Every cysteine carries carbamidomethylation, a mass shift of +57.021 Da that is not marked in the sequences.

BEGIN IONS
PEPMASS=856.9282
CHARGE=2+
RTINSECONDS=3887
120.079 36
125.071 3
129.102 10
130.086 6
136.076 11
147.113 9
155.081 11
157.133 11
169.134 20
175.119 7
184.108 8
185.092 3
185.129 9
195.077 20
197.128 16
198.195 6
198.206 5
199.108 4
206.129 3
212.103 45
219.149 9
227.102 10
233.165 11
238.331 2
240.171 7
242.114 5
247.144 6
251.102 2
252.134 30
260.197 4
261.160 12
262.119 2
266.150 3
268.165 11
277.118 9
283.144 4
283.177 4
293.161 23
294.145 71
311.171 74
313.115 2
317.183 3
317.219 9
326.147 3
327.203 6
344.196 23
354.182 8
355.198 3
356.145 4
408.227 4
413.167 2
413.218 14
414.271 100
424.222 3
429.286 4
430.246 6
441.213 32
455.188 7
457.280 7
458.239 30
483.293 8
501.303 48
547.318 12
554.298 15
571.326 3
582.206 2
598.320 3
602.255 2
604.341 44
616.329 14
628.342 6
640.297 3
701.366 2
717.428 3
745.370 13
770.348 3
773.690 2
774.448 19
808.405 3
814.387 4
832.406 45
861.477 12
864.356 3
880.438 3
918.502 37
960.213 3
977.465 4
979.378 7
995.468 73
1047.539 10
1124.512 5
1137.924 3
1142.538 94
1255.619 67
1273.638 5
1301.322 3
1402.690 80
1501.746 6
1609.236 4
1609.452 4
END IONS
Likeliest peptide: NPVFLFYSEDSPGIK [confident, 99%]
Modifications: none
Molecular formula: C81H117N17O24
Intensity explained: 75%
Backbone bonds with an ion: 13 of 14
Source protein: Protein transport protein Sec61 subunit beta (G4VG47)
Protein's organism: Schistosoma mansoni
Precursor neutral mass: 1711.842 Da
Interpreted peaks: 120.079 imm(F), 129.102 y1-H2O, 130.086 y1-NH3, 136.076 imm(Y), 147.113 y1, 155.081 int PG, 169.134 int PV-CO, 184.108 a2, 185.092 int SP, 195.077 b2-NH3, 197.128 int PV, 212.103 b2, 219.149 int VF-CO, 233.165 int FL-CO, 242.114 int SPG, 247.144 int VF, 251.102 int YS, 260.197 y2, 261.160 int FL, 268.165 int PGI, 283.177 a3, 293.161 b3-H2O, 294.145 b3-NH3, 311.171 b3, 317.219 y3, 344.196 int PVF, 355.198 int SPGI, 408.227 int FLF, 414.271 y4, 424.222 int LFY, 430.246 a4, 441.213 b4-NH3, 457.280 int PVFL, 458.239 b4, 483.293 y5-H2O, 501.303 y5, 554.298 b5-NH3, 571.326 b5, 598.320 y6-H2O, 616.329 y6, 701.366 b6-NH3, 745.370 y7, 814.387 y8-H2O, 832.406 y8, 977.465 y9-H2O, 995.468 y9, 1142.538 y10, 1255.619 y11, 1402.690 y12, 1501.746 y13
Another precursor seems to contribute: AIMPNNEFFDDPEEGSGLGGTTLR/3 at m/z 856.39, with 175.119 y1, 185.129 b2, 413.218 b4, 547.318 y5, 604.341 y6, 717.428 y7, 770.348 b7, 774.448 y8, 861.477 y9, 918.502 y10, 1047.539 y11, 1273.638 y13

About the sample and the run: Taxon: Schistosoma mansoni. Adult worms perfused from mice at 45 days, fixed in RNAlater, microdissected; sonicated, RapiGest denaturation, reduction/alkylation, trypsin digestion; nano-LC-MS/MS DDA on Q Exactive HF, Orbitrap Fusion (CID/HCD) or Q Exactive (geLC). The sample: material: esophageal fragment; time: adult, 45 days after mouse infection. The protein sample was treated with trypsin for digestion.